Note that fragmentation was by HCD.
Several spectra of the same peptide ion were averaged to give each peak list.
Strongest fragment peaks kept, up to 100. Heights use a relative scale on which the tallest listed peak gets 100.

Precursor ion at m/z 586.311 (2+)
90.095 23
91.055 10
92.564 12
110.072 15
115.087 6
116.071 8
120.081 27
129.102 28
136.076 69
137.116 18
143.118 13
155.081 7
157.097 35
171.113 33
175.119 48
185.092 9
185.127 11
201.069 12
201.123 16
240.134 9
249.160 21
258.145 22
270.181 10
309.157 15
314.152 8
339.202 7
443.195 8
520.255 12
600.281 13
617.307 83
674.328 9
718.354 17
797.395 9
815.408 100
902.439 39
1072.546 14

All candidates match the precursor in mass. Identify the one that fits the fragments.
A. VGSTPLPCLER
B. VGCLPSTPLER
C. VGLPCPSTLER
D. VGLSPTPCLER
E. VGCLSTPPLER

Pick D, VGLSPTPCLER.

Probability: 0.99
Interpreted peaks: y(1) +R at 175.119; y(4) +CLE at 520.255; y(5) +P at 617.307; y(5)++ at 309.157; y(6) +T at 718.354; y(7) +P at 815.408; y(8) +S at 902.439; y(10) +GL at 1072.546; b(2) +VG at 157.097; b(3) +L at 270.181; y(5)-NH3 at 600.281; y(7)-H2O at 797.395; b(4)-H2O at 339.202; a(2) at 129.102; int GL-CO at 143.118; int GL at 171.113; int SP at 185.092; int PC at 201.069; int LS at 201.123; int GLS-H2O at 240.134; int GLS at 258.145; int PCL at 314.152; int PCLE at 443.195